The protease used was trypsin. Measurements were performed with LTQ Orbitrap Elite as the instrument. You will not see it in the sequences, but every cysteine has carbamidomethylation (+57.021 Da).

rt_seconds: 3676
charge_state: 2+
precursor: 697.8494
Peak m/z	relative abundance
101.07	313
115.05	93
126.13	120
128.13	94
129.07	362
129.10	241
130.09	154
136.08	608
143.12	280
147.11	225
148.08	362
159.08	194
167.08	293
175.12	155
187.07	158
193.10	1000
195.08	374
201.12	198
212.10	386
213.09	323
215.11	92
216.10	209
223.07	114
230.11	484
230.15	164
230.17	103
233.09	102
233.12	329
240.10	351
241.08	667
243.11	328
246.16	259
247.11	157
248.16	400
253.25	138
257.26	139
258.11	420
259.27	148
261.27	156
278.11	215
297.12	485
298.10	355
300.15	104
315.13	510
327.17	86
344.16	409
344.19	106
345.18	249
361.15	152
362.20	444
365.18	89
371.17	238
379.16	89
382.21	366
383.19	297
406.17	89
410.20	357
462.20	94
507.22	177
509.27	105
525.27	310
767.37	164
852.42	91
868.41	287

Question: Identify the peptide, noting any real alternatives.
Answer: QEGLVTGGQYNTK, 99%

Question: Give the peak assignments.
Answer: y1 at 147.11; y2 at 248.16; y3 at 362.20; y4 at 525.27; y7 at 767.37; y8 at 868.41; b2 at 258.11; b3 at 315.13; y1-H2O at 129.10; y1-NH3 at 130.09; y2-H2O at 230.15; y3-H2O at 344.19; y3-NH3 at 345.18; b2-H2O at 240.10; b2-NH3 at 241.08; b3-H2O at 297.12; b3-NH3 at 298.10; b4-H2O at 410.20; b5-H2O at 509.27; b9-H2O at 852.42; a1 at 101.07; a2 at 230.11; int GG at 115.05; int TG at 159.08; int EG at 187.07; int VT at 201.12; int NT at 216.10; int GGQ at 243.11; int YN at 278.11; int EGL at 300.15; int TGGQ at 344.16; int YNT-H2O at 361.15; int YNT at 379.16; int QYN at 406.17; int QYNT at 507.22; Imm-Y at 136.08

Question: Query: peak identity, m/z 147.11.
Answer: The signal at m/z 147.11 is annotated y1: the last residue (K), charge 1+.

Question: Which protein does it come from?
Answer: Cathepsin B-like cysteine proteinase (MGAL_10B076451, A0A8B6DHE3), residues 167 to 179.

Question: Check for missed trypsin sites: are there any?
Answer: No missed cleavages.

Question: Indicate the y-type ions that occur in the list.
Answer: y1, y2, y3, y4, y7 and y8.